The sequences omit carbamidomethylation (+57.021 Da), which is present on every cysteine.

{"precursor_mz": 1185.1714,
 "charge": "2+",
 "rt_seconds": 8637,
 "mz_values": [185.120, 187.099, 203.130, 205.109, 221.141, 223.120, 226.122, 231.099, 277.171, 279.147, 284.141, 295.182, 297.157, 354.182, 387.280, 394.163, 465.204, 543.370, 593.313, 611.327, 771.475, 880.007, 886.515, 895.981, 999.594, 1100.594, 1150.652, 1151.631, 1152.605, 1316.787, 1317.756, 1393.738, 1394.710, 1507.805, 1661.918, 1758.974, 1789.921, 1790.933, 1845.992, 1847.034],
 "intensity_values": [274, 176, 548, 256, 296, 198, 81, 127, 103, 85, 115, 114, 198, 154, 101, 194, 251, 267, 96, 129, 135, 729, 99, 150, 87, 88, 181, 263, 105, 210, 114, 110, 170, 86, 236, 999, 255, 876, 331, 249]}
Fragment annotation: y3 = 387.28 | y5 = 543.37 | y7 = 771.48 | y8 = 886.52 | y9 = 999.59 | y12 = 1316.79 | y15 = 1661.92 | y16 = 1758.97 | y16(2+) = 880.01 | y17 = 1845.99 | b7 = 611.33 | b7-H2O = 593.31 | int. GPA = 226.12 | int. PAQ = 297.16 | int. GPAQ = 354.18
Peptide: AVGPAQSPPTFGFLLDIDGVLVR 90%
Intensity explained: 42%
Backbone bonds with an ion: 9 of 22
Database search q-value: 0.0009
From protein: Haloacid dehalogenase-like hydrolase domain-containing 5 (HDHD5, Q9BXW7)

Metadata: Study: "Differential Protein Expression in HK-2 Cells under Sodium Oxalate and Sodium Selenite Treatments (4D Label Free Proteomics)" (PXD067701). Material from Homo sapiens was analysed. Sample conditions: strain: HK-2; material: cells. Peptides were generated by digestion with trypsin. Fragmentation: HCD; instrument: Q Exactive.